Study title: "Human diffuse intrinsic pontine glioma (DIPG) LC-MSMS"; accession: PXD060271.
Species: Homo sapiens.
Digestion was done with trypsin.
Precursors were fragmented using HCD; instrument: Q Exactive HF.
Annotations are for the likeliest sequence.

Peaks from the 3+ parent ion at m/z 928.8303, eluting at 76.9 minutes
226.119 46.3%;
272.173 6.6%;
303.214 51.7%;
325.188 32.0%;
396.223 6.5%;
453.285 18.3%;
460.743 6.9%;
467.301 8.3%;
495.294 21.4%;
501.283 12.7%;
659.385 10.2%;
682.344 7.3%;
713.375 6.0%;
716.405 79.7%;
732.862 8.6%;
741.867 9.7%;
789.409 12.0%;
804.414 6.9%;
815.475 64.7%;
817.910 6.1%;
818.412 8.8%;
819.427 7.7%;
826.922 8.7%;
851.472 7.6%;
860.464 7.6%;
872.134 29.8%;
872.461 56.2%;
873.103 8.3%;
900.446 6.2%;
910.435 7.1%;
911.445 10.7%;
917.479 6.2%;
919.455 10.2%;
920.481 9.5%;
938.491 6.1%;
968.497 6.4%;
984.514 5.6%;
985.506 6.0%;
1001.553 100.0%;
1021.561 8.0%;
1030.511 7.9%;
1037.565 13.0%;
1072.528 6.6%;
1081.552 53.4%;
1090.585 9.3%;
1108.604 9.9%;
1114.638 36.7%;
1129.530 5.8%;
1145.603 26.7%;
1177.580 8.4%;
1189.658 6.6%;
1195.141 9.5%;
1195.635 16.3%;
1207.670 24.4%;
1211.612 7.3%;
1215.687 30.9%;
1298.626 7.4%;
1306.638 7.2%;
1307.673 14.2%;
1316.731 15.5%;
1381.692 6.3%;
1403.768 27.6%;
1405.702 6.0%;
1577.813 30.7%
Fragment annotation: 303.214 (y2); 659.385 (y5); 716.405 (y6); 815.475 (y7); 1001.553 (y8); 501.283 (y8(2+)); 1114.638 (y9); 1215.687 (y10); 1316.731 (y11); 1403.768 (y12); 1577.813 (y13); 789.409 (y13(2+)); 968.497 (y17(2+)); 1081.552 (y19(2+)); 1145.603 (y20(2+)); 1195.141 (y21(2+)); 872.134 (y23(3+)); 396.223 (b4); 495.294 (b5); 1021.561 (b10); 1108.604 (b11); 1207.670 (b12); 985.506 (b18(2+)); 1090.585 (b11-18); 1189.658 (b12-18); 826.922 (b16-18(2+)); 467.301 (a5); 226.119 (internal PQ); 325.188 (internal PQV); 453.285 (internal PQVK); 872.461 (y23(3+) isotope); 1195.635 (y21(2+) isotope)
Proposed peptides:
1. GLPQVKPETASVC[Propionamide]STTLWVGQLDKR (near certain, 99%)
Monoisotopic mass: 2783.4640 Da | Mass error: +1.8 ppm | Intensity explained: 78% | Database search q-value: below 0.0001 | Organism: Homo sapiens | Residues whose order the peaks leave open: G1-L2, P3-Q4, P7-E8, T9-A10, Q21-D23, K24-R25